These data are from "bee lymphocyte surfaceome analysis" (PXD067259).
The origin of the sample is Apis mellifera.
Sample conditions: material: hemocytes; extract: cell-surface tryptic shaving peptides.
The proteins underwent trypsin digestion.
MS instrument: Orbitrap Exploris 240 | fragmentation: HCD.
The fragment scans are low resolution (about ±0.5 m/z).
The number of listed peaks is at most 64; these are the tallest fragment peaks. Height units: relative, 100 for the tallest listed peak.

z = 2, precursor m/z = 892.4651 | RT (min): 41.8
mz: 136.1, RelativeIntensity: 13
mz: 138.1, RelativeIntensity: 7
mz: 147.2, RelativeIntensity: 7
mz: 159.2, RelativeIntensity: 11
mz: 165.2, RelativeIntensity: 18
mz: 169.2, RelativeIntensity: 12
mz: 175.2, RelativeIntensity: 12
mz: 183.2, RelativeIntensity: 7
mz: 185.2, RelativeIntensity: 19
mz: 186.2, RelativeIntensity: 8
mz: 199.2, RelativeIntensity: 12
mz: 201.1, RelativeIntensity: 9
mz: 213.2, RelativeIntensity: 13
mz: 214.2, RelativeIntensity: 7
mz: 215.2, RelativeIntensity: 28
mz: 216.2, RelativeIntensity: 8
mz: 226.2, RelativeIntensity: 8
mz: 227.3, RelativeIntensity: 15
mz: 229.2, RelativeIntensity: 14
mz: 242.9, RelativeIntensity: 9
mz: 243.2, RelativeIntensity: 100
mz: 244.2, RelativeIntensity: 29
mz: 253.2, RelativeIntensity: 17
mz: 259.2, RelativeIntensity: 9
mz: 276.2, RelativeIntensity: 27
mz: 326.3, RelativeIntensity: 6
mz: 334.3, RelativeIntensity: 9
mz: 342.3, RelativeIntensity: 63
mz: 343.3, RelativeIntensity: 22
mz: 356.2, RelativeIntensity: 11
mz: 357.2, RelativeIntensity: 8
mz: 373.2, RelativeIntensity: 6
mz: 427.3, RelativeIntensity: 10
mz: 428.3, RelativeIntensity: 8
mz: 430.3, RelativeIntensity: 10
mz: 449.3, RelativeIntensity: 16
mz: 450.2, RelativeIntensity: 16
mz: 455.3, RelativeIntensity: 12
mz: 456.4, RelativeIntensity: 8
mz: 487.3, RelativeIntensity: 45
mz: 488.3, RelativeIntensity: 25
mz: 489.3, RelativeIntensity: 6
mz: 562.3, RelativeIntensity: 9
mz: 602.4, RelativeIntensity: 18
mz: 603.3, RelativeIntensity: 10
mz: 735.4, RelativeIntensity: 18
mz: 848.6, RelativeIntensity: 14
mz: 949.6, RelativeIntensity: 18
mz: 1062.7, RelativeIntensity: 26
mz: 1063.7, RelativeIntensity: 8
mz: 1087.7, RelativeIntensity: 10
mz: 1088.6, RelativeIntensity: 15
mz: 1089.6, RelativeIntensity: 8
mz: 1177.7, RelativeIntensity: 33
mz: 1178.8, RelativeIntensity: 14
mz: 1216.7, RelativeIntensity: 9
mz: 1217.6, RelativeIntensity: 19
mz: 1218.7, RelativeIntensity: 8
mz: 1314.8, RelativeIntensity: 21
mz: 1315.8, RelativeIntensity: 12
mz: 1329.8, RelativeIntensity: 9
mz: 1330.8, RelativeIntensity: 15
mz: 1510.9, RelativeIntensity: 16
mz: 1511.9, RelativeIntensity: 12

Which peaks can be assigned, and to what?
{"y1 +K": 147.2, "y3 +PW": 430.3, "y4 +G": 487.3, "y5 +D": 602.4, "y10": 1087.7, "y11 +E": 1216.7, "y12 +I": 1329.8, "b2 +LE": 243.2, "b3 +V": 342.3, "b4 +I": 455.3, "a2": 215.2, "a4": 427.3, "immonium W": 159.2}

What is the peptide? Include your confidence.
LEVIIEGSNNIDGPWK
P(correct): 0.98

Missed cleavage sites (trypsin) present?
No missed cleavages.